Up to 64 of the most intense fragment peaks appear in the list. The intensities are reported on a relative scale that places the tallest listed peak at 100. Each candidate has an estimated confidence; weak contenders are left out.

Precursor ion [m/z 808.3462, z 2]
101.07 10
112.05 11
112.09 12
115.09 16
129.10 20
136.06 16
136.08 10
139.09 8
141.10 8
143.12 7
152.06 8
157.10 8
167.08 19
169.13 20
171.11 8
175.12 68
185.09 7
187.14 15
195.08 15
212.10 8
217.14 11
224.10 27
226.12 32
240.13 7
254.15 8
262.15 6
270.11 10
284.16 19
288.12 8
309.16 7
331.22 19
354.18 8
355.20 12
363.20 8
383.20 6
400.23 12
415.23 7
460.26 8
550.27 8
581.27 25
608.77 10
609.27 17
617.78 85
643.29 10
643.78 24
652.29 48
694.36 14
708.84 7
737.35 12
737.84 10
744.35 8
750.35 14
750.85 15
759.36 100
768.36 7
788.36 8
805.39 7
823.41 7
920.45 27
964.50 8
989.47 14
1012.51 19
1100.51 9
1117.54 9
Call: TLS(ph)PGSGMSEEERR
How sure: 0.95
Runners-up: none
Chemical formula: C60H103N20O28PS | Error: +4.3 ppm | Cleavages seen: 4 of 13 | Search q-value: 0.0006 | Protein match: Uncharacterized protein (NCU00541, V5IQL3) | Species: Neurospora crassa
Peak identities:
- 759.36: p-H3PO4++
- 617.78: y11++
- 175.12: y1
- 652.29: y12-H3PO4++
- 284.16: b3-H3PO4
- 331.22: y2
- 609.27: y11-NH3++
- 187.14: a2
- 112.09: immonium R-NH3
- 608.77: y11-H2O++
- 460.26: y3
- 788.36: y6-NH3
- 708.84: y13-H3PO4++

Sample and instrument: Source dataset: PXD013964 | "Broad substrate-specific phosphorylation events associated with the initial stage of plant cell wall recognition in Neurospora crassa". Derived from Neurospora crassa. Recorded for this sample: strain: FGSC 2489; genotype: wild type; medium: Vogel's salts, pre-grown on 2% sucrose; treatment: cellobiose; dose: 0.5%; time: 2 minute; extract: IMAC phosphopeptide enrichment. Proteins were subjected to digestion with trypsin. The instrument in this experiment was Q Exactive.